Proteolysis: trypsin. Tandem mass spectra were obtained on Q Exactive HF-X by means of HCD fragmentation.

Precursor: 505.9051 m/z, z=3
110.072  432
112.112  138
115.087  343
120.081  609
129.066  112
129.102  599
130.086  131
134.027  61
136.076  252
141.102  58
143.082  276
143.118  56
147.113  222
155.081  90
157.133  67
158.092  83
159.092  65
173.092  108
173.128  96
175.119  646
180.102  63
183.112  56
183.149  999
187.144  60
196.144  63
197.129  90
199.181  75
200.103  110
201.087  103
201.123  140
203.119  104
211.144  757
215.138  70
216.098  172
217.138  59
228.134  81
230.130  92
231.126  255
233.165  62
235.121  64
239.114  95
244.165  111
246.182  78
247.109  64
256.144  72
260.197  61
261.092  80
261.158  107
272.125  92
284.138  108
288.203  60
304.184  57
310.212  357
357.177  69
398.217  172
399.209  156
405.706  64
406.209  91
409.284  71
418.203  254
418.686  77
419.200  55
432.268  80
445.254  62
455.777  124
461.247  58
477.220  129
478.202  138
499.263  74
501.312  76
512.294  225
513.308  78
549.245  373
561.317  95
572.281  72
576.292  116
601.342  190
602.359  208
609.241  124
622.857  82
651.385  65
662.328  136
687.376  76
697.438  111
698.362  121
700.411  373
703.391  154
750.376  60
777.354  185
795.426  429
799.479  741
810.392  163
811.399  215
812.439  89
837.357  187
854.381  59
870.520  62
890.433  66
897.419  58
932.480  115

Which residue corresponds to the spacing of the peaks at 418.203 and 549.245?
The gap comes to 131.042. The residue that fits is methionine (M), residue mass 131.040.

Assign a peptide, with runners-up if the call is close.
1. QQTHMLDIMQDR (prob. 0.99)

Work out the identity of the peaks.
{"y1+": 175.119, "y3+": 418.203, "y4+": 549.245, "y5+": 662.328, "y6+": 777.354, "y7+": 890.433, "b7+": 854.381, "y1-NH3+": 158.092, "b2-H2O+": 239.114, "b4-H2O+": 477.220, "b4-NH3+": 478.202, "b5-NH3+": 609.241, "b7-NH3+": 837.357, "b7-H2O++": 418.686, "imm(H)": 110.072}

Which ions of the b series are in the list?
b7.

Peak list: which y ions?
y1, y3, y4, y5, y6 and y7.

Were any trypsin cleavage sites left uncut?
The peptide contains none.